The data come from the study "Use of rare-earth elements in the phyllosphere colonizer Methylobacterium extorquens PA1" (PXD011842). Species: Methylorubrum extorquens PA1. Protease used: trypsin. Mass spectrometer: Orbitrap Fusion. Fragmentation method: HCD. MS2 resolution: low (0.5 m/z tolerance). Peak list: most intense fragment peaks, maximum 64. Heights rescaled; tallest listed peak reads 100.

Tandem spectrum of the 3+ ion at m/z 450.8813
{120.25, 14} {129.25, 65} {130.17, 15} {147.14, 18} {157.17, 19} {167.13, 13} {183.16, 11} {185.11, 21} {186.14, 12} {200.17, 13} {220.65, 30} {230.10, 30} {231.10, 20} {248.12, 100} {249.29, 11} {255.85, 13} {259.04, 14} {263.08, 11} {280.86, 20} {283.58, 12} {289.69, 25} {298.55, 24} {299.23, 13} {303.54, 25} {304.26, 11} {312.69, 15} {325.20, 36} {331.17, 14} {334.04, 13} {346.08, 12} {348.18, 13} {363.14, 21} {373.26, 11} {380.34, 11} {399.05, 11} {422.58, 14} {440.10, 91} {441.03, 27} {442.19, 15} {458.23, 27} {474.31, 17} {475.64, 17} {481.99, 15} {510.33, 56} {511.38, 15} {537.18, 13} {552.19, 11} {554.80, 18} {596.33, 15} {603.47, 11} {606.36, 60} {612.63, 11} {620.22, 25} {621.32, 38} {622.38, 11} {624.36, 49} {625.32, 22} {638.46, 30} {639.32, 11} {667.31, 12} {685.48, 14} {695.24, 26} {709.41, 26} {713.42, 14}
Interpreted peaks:
mz,ion
147.14,y1 +K
248.12,y2 +T
363.14,y3 +D
510.33,y4 +F
638.46,y5 +Q
709.41,y6 +A
399.05,y7^2 +S
458.23,b4
713.42,b7 +PSA
552.19,b10^2 +QFD
129.25,y1-H2O
325.20,b3-H2O
230.10,b4^2 or y2-H2O
120.25,immonium F
511.38,y4 M+1
639.32,y5 M+1
Proposed peptide: EGRDPSAQFDTK (very high)
Modifications: none | Chemical formula: C56H87N17O22 | Calculated mass: 1349.6212 Da | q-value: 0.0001 | Observed mass: 1349.622 Da